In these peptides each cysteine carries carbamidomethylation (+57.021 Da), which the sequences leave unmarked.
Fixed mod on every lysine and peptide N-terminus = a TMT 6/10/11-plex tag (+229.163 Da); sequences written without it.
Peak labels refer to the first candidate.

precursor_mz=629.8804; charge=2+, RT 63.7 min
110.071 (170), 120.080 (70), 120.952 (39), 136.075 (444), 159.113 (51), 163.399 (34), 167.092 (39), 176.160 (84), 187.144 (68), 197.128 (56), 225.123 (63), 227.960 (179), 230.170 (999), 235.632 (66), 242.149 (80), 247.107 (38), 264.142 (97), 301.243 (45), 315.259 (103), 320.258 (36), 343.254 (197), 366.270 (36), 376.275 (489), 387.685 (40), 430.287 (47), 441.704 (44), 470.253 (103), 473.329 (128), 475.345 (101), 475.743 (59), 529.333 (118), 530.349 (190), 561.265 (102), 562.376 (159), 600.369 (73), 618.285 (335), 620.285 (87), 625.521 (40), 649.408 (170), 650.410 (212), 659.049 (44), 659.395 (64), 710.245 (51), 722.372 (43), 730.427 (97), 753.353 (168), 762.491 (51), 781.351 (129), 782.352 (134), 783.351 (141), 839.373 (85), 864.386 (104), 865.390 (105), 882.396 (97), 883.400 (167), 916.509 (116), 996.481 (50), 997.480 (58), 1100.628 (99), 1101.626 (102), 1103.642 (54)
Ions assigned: y1 376.275, y2 473.329, y3 530.349, y4 659.395, y5 730.427, y6 916.509, b1 343.254, b2 529.333, b3 600.369, a1 315.259, intact tag 230.170
Peptide call: LWAEGPK (prob. 0.99)
Mods: only the fixed ones
Intensity explained: 35%
Backbone bonds with an ion: 6 of 6
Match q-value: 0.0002
Neutral mass: 1257.746 Da
Order not shown by the fragments: none

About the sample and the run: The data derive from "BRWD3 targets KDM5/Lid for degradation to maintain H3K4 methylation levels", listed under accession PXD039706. The analysed material came from Drosophila melanogaster. Protein digestion was performed with trypsin. How were the spectra acquired? On Orbitrap Fusion, using HCD.